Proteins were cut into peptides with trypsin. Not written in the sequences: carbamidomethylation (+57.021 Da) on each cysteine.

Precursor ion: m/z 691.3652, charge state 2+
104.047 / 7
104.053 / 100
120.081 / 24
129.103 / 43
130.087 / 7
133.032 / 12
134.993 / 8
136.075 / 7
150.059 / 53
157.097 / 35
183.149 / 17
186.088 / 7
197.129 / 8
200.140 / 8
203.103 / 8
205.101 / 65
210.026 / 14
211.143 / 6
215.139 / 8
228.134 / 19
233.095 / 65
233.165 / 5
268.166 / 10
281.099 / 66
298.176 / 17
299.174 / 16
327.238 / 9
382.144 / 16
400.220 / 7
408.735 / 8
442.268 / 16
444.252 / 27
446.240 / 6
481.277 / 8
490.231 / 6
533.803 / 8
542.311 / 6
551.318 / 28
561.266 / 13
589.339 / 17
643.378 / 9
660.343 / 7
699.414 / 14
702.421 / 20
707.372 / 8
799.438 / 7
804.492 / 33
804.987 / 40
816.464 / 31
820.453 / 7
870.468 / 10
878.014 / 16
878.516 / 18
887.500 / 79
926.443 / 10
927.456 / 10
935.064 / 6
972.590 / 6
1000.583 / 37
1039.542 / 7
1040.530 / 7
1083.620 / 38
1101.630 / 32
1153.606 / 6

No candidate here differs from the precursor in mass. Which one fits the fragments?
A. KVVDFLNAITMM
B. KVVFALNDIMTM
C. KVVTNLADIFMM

KVVDFLNAITMM, choice A. b and y ion matches: 14 for A, 6 for B and 5 for C.

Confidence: 0.99
Peak labels: 150.059 = y(1), 281.099 = y(2), 382.144 = y(3), 327.238 = b(3), 442.268 = b(4), 589.339 = b(5), 702.421 = b(6), 816.464 = b(7), 408.735 = b(7)^2, 887.500 = b(8), 444.252 = b(8)^2, 1000.583 = b(9), 1101.630 = b(10), 551.318 = b(10)^2, 211.143 = b(2)-NH3, 799.438 = b(7)-NH3, 400.220 = b(7)-NH3^2, 870.468 = b(8)-NH3, 1083.620 = b(10)-H2O, 542.311 = b(10)-H2O^2, 972.590 = a(9), 186.088 = int. NA, 197.129 = int. IT-H2O, 200.140 = int. LN-CO, 205.101 = int. TM-CO, 215.139 = int. IT, 228.134 = int. LN, 233.095 = int. TM, 299.174 = int. LNA, 446.240 = int. FLNA, 490.231 = int. DFLN, 104.053 = immonium M, 120.081 = immonium F